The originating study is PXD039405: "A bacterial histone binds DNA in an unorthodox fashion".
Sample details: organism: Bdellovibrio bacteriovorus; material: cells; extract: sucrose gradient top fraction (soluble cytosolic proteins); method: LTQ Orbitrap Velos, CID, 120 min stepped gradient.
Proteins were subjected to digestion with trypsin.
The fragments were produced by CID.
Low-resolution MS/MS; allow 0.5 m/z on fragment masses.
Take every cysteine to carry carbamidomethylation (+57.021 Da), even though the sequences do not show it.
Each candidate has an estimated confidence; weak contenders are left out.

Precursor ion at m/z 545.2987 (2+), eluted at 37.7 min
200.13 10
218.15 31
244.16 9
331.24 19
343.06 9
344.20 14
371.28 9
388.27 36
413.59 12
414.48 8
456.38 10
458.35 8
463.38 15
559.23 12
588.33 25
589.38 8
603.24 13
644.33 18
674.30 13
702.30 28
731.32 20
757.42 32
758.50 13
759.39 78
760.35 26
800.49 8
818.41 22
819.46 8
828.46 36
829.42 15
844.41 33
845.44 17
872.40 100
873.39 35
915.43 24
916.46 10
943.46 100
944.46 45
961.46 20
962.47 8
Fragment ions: 872.40 -> b8, 943.46 -> b9, 759.39 -> b7, 944.46 -> b9 13C, 388.27 -> y4, 873.39 -> b8 13C, 218.15 -> y2, 702.30 -> b6, 760.35 -> b7 13C, 588.33 -> y6, 915.43 -> a9, 818.41 -> y8, 731.32 -> a7, 331.24 -> y3, 603.24 -> b5, 674.30 -> a6, 200.13 -> y2-H2O, 371.28 -> y4-NH3 or b7-H2O^2, 244.16 -> a2, 589.38 -> y6 13C, 819.46 -> y8 13C
Peptide call: DRTETVGLAK
Assignment confidence: very high, 99%
Mods: none
Elemental formula: C45H80N14O17
Calculated monoisotopic mass: 1088.5826 Da
Precursor error: +0.2 ppm
Explained intensity: 69%
Bond coverage: 7 of 9
Protein match: Oligoendopeptidase F (B9G79_01560, A0A1Z3ND22)
Residues: 184-193
Species: Bdellovibrio bacteriovorus
Precursor neutral mass: 1088.583 Da
Residues whose order the peaks leave open: D1-R2, T3-E4